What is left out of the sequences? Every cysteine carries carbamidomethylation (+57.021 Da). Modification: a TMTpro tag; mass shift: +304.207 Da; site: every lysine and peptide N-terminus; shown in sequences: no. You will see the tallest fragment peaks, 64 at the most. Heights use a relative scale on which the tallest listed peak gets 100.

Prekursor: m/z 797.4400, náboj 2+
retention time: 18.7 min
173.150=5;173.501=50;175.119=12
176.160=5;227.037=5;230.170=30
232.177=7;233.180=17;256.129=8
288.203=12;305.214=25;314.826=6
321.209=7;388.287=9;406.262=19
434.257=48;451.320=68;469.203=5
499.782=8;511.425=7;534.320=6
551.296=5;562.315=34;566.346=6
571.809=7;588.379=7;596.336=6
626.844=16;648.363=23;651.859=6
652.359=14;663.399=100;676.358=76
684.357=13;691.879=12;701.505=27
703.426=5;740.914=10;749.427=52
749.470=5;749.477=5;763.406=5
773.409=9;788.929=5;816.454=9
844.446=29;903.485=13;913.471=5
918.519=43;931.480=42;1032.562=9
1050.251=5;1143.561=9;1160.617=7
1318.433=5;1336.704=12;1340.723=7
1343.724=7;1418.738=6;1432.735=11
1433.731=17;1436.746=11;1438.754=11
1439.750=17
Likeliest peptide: EQNPASPDK [99%]
Modifications: only the fixed ones; Calculated monoisotopic mass: 1592.8655 Da; Bond coverage: 8 of 8; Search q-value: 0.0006; Observed mass: 1592.865 Da; Residues the ladder does not order: none
Matched peaks:
451.320: y1
566.346: y2
663.399: y3
918.519: y6
1032.562: y7
1160.617: y8
434.257: b1
562.315: b2
676.358: b3
773.409: b4
844.446: b5
931.480: b6
1143.561: b8
571.809: y8-H2O++
913.471: b6-H2O
406.262: a1
534.320: a2
648.363: a3
816.454: a5
903.485: a6
788.929: p-NH3++
256.129: PAS internal
305.214: whole tag

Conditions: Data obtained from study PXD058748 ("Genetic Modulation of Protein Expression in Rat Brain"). Sample source (organism): Rattus norvegicus. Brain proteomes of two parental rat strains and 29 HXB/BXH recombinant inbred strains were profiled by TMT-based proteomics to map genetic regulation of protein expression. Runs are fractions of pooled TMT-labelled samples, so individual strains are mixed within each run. Experimental condition: material: whole brain. The peptides come from proteins digested with trypsin. MS/MS on Orbitrap Fusion, fragmentation by HCD.